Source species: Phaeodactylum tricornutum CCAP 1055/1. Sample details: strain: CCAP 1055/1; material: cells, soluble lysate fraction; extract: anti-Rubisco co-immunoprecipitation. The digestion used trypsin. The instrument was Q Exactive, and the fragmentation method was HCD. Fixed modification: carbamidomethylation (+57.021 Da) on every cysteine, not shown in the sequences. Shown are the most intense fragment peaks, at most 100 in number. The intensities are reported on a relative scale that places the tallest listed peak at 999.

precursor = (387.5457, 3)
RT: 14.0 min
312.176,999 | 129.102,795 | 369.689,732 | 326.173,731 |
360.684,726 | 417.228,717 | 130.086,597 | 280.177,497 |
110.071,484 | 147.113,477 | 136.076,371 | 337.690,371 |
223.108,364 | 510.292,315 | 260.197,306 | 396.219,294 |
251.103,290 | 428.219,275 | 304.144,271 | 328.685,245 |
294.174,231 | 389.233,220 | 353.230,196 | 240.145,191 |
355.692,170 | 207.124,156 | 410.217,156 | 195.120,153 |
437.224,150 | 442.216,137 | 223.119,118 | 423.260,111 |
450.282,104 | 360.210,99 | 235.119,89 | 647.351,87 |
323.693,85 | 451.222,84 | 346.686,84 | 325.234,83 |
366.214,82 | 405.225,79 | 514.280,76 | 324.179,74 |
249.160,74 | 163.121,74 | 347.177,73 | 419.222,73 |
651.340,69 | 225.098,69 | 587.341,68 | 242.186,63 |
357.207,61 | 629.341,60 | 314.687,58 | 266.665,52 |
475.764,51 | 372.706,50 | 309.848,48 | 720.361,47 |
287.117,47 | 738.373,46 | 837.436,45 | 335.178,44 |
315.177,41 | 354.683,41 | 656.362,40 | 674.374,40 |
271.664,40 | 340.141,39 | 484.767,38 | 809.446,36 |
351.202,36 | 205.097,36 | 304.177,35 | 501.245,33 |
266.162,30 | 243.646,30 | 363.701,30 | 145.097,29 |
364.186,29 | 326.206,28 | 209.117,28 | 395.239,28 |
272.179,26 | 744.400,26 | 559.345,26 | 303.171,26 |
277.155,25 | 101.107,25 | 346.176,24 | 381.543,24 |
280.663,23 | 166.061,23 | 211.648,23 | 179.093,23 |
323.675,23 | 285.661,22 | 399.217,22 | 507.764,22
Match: M(ox)RIPHSYLK (prob. 99%)
PTMs: oxidation on M1
Chemical formula: C52H85N15O13S
Mass error: -1.7 ppm
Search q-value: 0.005
Source protein: Ribulose bisphosphate carboxylase large chain (rbcL, Q9TK52)
Species: Phaeodactylum tricornutum
Precursor neutral mass: 1159.615 Da
Order taken from the database: M1-R2
Explained peaks: 101.107 (imm. K), 110.071 (imm. H), 129.102 (y1-H2O), 130.086 (y1-NH3), 136.076 (imm. Y), 147.113 (y1), 207.124 (int(PH-CO)), 209.117 (b3^2), 223.108 (int(SY-CO)), 225.098 (int(HS)), 235.119 (int(PH)), 240.145 (b2-CH4SO), 242.186 (y2-H2O), 249.160 (int(YL-CO)), 251.103 (int(SY)), 260.197 (y2), 277.155 (int(YL)), 287.117 (b2-NH3), 304.144 (b2), 315.177 (y5-H2O^2), 324.179 (y5^2), 326.173 (b5^2), 346.176 (int(SYL-H2O)), 353.230 (b3-CH4SO), 360.684 (b6-H2O^2), 363.701 (y6-H2O^2), 364.186 (int(SYL)), 366.214 (prec-CH4SO^3), 369.689 (b6^2), 372.706 (y6^2), 381.543 (prec-H2O^3), 389.233 (a3), 399.217 (b3-H2O), 417.228 (b3), 423.260 (y3), 442.216 (b7-H2O^2), 450.282 (b4-CH4SO), 451.222 (b7^2), 501.245 (int(HSYL)), 507.764 (b8^2), 510.292 (y4), 514.280 (b4), 587.341 (b5-CH4SO), 629.341 (y5-H2O), 647.351 (y5), 651.340 (b5), 674.374 (b6-CH4SO), 720.361 (b6-H2O), 738.373 (b6), 744.400 (y6), 837.436 (b7-CH4SO)